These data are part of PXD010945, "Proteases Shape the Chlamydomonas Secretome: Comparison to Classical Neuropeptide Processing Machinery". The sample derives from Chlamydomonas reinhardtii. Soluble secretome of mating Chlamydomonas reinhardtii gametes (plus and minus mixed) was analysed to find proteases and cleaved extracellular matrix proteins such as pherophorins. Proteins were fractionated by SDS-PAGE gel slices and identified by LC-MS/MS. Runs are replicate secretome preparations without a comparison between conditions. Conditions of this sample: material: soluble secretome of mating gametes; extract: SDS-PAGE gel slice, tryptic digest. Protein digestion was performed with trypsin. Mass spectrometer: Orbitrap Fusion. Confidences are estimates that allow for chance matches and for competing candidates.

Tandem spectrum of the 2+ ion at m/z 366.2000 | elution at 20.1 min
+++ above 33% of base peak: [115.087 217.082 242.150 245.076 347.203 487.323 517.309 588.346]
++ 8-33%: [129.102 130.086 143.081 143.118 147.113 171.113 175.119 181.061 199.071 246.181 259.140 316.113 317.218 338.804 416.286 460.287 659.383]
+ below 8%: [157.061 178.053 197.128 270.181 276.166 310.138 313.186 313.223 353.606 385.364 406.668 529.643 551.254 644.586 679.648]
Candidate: DEAVAVK
Confidence: secure
Alternative assignments: none
Theoretical neutral mass: 730.3861 Da
Bond coverage: 5 of 6
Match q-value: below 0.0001
Protein match: Obg-like ATPase 1 (CHLRE_13g562150v5, A0A2K3CYZ7)
Precursor neutral mass: 730.385 Da
Stretches of unproven order: D1-E2
Identified fragments: {"129.102": "y1-H2O", "130.086": "y1-NH3", "147.113": "y1", "217.082": "a2", "242.150": "internal-AVA", "245.076": "b2", "246.181": "y2", "270.181": "internal-VAV", "316.113": "b3", "317.218": "y3", "416.286": "y4", "487.323": "y5"}